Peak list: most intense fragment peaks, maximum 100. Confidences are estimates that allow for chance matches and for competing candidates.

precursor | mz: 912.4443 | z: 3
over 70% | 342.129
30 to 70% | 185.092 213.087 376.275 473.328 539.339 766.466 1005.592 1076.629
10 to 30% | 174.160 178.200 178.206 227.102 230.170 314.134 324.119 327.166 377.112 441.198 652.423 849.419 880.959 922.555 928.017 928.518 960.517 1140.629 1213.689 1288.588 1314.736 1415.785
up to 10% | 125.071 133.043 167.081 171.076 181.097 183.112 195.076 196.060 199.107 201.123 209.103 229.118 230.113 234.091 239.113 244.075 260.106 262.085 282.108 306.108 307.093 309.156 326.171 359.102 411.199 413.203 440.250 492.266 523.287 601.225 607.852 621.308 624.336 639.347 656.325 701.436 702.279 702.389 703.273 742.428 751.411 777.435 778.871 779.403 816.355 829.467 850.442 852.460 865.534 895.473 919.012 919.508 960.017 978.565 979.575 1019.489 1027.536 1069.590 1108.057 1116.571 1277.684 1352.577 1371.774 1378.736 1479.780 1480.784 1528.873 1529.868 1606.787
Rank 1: DPEVC(+57.02)TDPTQLTTHAM(+15.99)GVNIYK(+229.16)
Probability correct: 99%
Monoisotopic mass: 2734.3145 Da
Precursor error: -1.3 ppm
Intensity explained: 62%
Cleavages seen: 17 of 21
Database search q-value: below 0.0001
From protein: Large ribosomal subunit protein mL54 (Mrpl54, Q9CPW3)
Taxon: Mus musculus
Precursor neutral mass: 2734.311 Da
Order not fixed by the main ion series: D1-P2, P8-L11
Identified fragments:
- 133.043: immonium C(cam)
- 185.092: a(2)
- 195.076: b(2)-H2O
- 213.087: b(2)
- 230.170: whole tag
- 309.156: PTQ-H2O internal
- 314.134: a(3)
- 324.119: b(3)-H2O
- 326.171: PEV internal
- 327.166: PTQ internal
- 342.129: b(3)
- 359.102: C(+57.02)TD-H2O internal
- 376.275: y(1)
- 377.112: C(+57.02)TD internal
- 411.199: TTHA internal
- 413.203: a(4)
- 440.250: PTQL internal
- 441.198: b(4)
- 539.339: y(2)
- 601.225: b(5)
- 639.347: y(9)^2
- 652.423: y(3)
- 702.279: b(6)
- 766.466: y(4)
- 852.460: y(13)-NH3^2
- 865.534: y(5)
- 922.555: y(6)
- 928.017: y(15)-CH4SO^2
- 960.017: y(15)^2
- 1005.592: y(7)-CH4SO
- 1069.590: y(7)
- 1076.629: y(8)-CH4SO
- 1140.629: y(8)
- 1213.689: y(9)-CH4SO
- 1277.684: y(9)
- 1314.736: y(10)-CH4SO
- 1378.736: y(10)
- 1415.785: y(11)-CH4SO
- 1479.780: y(11)
- 1480.784: y(11) isotope
- 1528.873: y(12)-CH4SO
- 1529.868: y(12)-CH4SO isotope

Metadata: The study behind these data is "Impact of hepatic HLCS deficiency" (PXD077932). The sample under study is from Mus musculus. The sample: run type: fraction series; material: liver; genotype: Hlcs floxed; time: 24 h fasted; tmt mix: eGFP-injected control and iCre-injected Hlcs liver knockout; fraction: 17. Proteolysis was carried out with trypsin. Tandem mass spectra were obtained on Orbitrap Fusion Lumos by means of HCD fragmentation.